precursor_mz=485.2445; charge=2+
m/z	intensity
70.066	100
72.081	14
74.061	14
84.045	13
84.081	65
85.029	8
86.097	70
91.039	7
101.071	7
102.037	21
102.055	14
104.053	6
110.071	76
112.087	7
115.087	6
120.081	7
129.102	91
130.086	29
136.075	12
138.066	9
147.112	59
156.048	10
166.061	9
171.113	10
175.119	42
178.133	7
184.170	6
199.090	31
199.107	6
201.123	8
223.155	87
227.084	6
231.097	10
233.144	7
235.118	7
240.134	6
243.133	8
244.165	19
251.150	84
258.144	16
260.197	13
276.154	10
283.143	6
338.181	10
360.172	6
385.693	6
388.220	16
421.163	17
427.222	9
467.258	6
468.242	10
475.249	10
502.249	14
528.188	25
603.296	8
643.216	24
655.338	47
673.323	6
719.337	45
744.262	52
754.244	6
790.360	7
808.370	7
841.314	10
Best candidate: HLPM(+15.99)SPSGK
Match probability: 0.98
Could also be: n/a
Theoretical neutral mass: 968.4750 Da; Mass error: -0.5 ppm; Matched intensity: 57%; Backbone bonds with an ion: 4 of 8; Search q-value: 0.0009; Measured neutral mass: 968.474 Da
Fragment matches: 147.112 [y1], 388.220 [y4], 475.249 [y5], 719.337 [y7], 360.172 [y7^2], 251.150 [b2], 129.102 [y1-H2O], 130.086 [y1-NH3], 655.338 [y7-CH4SO], 223.155 [a2], 70.066 [immonium P], 84.081 [immonium K-NH3], 86.097 [immonium L/I], 104.053 [immonium M], 110.071 [immonium H]

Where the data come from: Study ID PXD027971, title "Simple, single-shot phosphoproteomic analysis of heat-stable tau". Organisms in this study: Macaca mulatta and Rattus norvegicus. Sample details: material: dorsolateral prefrontal cortex; time: 19.5 years of age; age group: aged, low tau phosphorylation; extract: heat-stable fraction, total lysate (unenriched). The proteins underwent trypsin digestion. Measurements were performed with Q Exactive as the instrument.